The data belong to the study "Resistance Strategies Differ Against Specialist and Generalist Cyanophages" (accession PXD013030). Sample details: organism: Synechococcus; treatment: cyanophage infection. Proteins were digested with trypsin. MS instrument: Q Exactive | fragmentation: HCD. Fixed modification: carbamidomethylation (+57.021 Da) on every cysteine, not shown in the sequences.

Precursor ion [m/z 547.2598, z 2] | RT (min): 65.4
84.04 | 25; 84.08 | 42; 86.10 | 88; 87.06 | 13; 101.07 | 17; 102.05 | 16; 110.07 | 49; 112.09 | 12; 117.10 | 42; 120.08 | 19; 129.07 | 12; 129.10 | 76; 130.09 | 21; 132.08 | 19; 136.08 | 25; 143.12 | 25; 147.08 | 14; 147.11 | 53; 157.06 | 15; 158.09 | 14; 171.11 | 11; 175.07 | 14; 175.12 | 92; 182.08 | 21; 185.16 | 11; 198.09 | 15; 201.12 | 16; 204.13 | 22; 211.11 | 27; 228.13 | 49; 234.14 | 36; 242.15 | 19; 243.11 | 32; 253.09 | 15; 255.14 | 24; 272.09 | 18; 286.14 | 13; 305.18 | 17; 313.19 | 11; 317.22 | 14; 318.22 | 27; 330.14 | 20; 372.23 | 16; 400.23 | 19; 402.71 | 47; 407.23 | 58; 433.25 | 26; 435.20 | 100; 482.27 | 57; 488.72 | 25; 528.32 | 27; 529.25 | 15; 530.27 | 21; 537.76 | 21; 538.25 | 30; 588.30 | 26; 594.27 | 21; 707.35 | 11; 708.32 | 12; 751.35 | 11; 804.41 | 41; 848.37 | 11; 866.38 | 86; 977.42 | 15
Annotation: 147.11 [y1 +K] | 407.23 [y3 +PY] | 708.32 [y6 +GED] | 866.38 [y8 +GT] | 228.13 [b2 +VQ] | 129.10 [y1-H2O] | 130.09 [y1-NH3] | 977.42 [y9-NH3] | 488.72 [y9-H2O++] | 211.11 [b2-NH3] | 84.04 [imm E-H2O] | 84.08 [imm K-NH3] | 101.07 [imm Q] | 102.05 [imm E] | 136.08 [imm Y]
Best hit: VQGTGEDPYK (90%)
Chemical formula: C47H72N12O18; Precursor mass error: -3.4 ppm; Cleavages seen: 4 of 9; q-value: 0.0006